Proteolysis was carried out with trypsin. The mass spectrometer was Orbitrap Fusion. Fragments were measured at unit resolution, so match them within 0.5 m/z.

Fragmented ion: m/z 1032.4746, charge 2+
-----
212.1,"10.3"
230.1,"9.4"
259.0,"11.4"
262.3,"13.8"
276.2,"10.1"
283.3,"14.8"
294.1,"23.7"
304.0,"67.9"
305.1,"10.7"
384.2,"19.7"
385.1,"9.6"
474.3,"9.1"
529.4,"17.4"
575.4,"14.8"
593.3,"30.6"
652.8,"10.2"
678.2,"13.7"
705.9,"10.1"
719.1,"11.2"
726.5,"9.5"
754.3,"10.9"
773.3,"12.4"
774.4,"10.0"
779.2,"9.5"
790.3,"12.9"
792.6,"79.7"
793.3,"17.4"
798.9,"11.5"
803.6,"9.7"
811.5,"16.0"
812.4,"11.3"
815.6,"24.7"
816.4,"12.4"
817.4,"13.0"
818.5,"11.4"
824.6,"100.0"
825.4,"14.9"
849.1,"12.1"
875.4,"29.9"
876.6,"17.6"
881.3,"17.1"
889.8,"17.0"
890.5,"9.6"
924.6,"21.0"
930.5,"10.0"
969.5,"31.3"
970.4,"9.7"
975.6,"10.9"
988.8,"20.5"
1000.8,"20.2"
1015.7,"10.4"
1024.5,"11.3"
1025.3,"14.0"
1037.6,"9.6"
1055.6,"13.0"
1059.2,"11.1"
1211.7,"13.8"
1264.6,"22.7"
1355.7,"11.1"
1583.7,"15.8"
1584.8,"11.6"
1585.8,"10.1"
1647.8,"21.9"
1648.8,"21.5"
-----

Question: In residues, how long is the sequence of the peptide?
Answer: 19 residues in total.

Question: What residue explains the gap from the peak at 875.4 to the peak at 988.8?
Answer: Spacing 113.4 -> leucine or isoleucine (L/I), residue mass 113.1.

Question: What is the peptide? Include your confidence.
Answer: DGMLPNGDFELGPKPSDM[+15.9949]K (confident, 99%)

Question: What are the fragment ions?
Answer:
| m/z | ion |
|---|---|
| 294.1 | y2 |
| 593.3 | y5 |
| 875.4 | y8 |
| 988.8 | y9 |
| 1264.6 | y11 |
| 719.1 | y13^2 |
| 1647.8 | y15 |
| 824.6 | y15^2 |
| 304.0 | b3 |
| 276.2 | a3 or y2-H2O |
| 1648.8 | y15 isotope |